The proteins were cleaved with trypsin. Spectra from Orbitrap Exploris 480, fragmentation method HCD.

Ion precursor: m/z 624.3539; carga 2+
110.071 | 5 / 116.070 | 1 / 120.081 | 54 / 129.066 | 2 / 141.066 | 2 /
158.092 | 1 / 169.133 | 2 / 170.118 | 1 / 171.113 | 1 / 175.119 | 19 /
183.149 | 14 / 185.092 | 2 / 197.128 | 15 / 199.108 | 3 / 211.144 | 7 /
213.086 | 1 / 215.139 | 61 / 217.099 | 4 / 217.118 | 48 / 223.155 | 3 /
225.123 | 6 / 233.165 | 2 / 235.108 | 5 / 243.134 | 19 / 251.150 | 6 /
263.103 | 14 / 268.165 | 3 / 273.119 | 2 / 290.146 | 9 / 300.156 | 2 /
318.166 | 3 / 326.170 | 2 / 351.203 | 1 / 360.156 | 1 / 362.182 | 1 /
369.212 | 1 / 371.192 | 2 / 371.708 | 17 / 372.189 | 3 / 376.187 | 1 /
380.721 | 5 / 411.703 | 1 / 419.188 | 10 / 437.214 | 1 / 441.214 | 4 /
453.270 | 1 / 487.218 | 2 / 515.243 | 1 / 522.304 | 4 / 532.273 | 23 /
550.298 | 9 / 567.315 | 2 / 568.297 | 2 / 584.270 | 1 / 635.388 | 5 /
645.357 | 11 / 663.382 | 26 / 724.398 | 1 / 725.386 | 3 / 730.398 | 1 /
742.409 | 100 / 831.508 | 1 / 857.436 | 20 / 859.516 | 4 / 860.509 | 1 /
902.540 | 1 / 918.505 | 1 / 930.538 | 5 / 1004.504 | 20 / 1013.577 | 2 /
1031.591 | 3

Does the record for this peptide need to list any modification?
The answer is no.

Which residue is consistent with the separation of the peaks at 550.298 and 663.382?
The interval measures 113.084 and matches leucine or isoleucine (L/I), residue mass 113.084.

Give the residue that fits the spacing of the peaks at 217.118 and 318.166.
Peak-to-peak difference 101.048; matches threonine (T), residue mass 101.048.

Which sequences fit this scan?
HLEGLLPVATPT
Posterior probability: 99%

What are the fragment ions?
110.071 -> H immonium, 199.108 -> y2-18, 217.118 -> y2, 223.155 -> a2, 251.150 -> b2, 268.165 -> internal PVA, 300.156 -> y3-18, 318.166 -> y3, 362.182 -> b3-18, 369.212 -> internal PVAT, 371.192 -> y4-18, 380.721 -> b7^2, 437.214 -> b4, 522.304 -> a5, 550.298 -> b5, 567.315 -> y6-18, 635.388 -> a6, 663.382 -> b6, 902.540 -> a9, 930.538 -> b9, 1013.577 -> b10-18, 1031.591 -> b10

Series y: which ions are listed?
y2 and y3.

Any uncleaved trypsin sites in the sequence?
Zero.

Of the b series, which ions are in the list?
b2, b4, b5, b6, b7, b9 and b10.